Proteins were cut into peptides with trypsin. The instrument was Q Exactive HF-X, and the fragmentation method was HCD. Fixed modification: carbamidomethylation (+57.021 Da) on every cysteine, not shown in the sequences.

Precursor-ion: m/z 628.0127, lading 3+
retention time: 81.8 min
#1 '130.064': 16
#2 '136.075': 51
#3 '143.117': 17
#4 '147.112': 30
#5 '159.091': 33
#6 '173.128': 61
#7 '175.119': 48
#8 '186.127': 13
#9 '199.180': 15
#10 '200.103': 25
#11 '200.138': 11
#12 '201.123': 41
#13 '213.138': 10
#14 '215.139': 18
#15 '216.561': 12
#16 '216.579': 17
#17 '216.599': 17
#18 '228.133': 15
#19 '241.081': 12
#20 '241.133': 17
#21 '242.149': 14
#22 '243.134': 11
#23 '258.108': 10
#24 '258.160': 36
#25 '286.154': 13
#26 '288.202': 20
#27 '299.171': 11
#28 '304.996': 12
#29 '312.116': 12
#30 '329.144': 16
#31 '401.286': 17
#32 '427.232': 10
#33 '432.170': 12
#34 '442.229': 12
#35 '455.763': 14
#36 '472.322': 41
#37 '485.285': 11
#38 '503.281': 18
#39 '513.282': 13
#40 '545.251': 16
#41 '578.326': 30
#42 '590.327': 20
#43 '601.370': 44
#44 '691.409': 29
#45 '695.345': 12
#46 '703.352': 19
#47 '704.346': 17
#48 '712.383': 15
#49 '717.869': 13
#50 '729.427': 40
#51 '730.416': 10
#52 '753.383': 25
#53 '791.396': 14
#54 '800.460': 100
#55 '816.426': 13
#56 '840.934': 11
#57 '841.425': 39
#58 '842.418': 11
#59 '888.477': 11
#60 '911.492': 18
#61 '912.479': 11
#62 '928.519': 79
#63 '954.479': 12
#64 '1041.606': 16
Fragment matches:
- y1 +R, 175.119
- y2 +I, 288.202
- y3 +I, 401.286
- y4 +A, 472.322
- y5 +E, 601.370
- y6 +Q, 729.427
- y7 +A, 800.460
- y8 +Q, 928.519
- y9 +I, 1041.606
- b2 +WV, 286.154
- b5 +GGI, 513.282
- b7 +AQ, 712.383
- b8 +E, 841.425
- y8-NH3, 911.492
- y8-H2O^2+, 455.763
- b7-NH3, 695.345
- a2, 258.160
- a5, 485.285
- int(AQ), 200.103
- int(EI-CO), 215.139
- int(GGI), 228.133
- int(IQ), 242.149
- int(EI), 243.134
- int(QE), 258.108
- int(GGIA), 299.171
- int(AQE), 329.144
- int(IAQE), 442.229
- immonium W, 159.091
Best match: WVGGIAQEIQAQEAIIR
Confidence: 99%
Formula: C84H136N24O25; Calculated mass: 1881.0108 Da; Bonds covered: 12 of 16; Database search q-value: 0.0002; Measured neutral mass: 1881.016 Da; Residues whose order the peaks leave open: W1-V2, G3-I5, A6-Q7